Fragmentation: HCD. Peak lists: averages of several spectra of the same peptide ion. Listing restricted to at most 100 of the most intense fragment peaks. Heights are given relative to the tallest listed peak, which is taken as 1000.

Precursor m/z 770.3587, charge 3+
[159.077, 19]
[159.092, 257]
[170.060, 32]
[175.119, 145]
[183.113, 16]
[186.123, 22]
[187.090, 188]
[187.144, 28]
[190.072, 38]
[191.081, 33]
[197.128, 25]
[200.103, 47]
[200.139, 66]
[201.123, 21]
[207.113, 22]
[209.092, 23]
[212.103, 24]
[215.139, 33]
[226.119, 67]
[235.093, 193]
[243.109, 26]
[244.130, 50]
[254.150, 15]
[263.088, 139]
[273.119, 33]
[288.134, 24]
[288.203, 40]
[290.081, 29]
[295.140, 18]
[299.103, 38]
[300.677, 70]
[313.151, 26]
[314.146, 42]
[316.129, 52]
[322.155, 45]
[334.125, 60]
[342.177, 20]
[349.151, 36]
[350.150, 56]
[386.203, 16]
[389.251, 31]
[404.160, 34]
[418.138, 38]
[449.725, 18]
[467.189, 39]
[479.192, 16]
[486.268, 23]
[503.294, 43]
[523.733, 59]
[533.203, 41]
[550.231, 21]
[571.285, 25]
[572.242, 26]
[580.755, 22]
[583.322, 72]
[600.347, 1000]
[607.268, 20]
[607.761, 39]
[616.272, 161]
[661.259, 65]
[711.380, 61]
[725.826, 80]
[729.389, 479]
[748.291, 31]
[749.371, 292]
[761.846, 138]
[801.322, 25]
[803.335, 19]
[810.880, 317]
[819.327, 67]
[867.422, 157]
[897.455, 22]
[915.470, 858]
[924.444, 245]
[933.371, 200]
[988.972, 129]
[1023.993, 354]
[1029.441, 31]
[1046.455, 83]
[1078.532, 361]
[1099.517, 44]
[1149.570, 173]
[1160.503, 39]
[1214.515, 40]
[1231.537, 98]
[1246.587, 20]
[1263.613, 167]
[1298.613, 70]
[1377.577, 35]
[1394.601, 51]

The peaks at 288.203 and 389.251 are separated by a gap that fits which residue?
The gap comes to 101.048. The residue that fits is threonine (T), residue mass 101.048.

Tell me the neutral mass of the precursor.
From (m/z − 1.00728) × 3 we get 2308.054 Da.

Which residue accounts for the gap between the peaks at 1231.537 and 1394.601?
Subtraction gives 163.064, which matches the residue mass of tyrosine (Y) (163.063).

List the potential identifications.
DKC[Carbamidomethyl]EQSANINAYWEPNTLR
How sure: high, 99%

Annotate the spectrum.
175.119 y1 +R; 288.203 y2 +L; 389.251 y3 +T; 503.294 y4 +N; 600.347 y5 +P; 300.677 y5 2+; 729.389 y6 +E; 915.470 y7 +W; 1078.532 y8 +Y; 1149.570 y9 +A; 1263.613 y10 +N; 244.130 b2 +DK; 404.160 b3 +C[Carbamidomethyl]; 533.203 b4 +E; 661.259 b5 +Q; 748.291 b6 +S; 819.327 b7 +A; 933.371 b8 +N; 467.189 b8 2+; 1046.455 b9 +I; 523.733 b9 2+; 1160.503 b10 +N; 580.755 b10 2+; 1231.537 b11 +A; 616.272 b11 2+; 1394.601 b12 +Y; 186.123 y3-H2O 2+; 486.268 y4-NH3; 583.322 y5-NH3; 711.380 y6-H2O; 897.455 y7-H2O; 449.725 y7-NH3 2+; 1246.587 y10-NH3; 226.119 b2-H2O; 801.322 b7-H2O; 1029.441 b9-NH3; 572.242 b10-NH3 2+; 1214.515 b11-NH3; 607.268 b11-H2O 2+; 607.761 b11-NH3 2+; 1377.577 b12-NH3; 159.077 int(SA); 187.144 int(TL-CO); 197.128 int(TL-H2O); 212.103 int(PN); 215.139 int(TL); 273.119 int(SAN); 288.134 int(WE-CO); 290.081 int(C[Carbamidomethyl]E); 295.140 int(PNT-H2O); 313.151 int(PNT); 316.129 int(WE); 322.155 int(YW-CO); 342.177 int(NIN); 349.151 int(NAY); 350.150 int(YW); 386.203 int(SANI); 418.138 int(C[Carbamidomethyl]EQ); 479.192 int(YWE); 550.231 int(AYWE); 159.092 imm W

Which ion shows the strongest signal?
m/z 600.347 corresponds to y5, i.e. the last 5 residues (PNTLR), charge 1+.

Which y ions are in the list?
y1, y2, y3, y4, y5, y6, y7, y8, y9 and y10.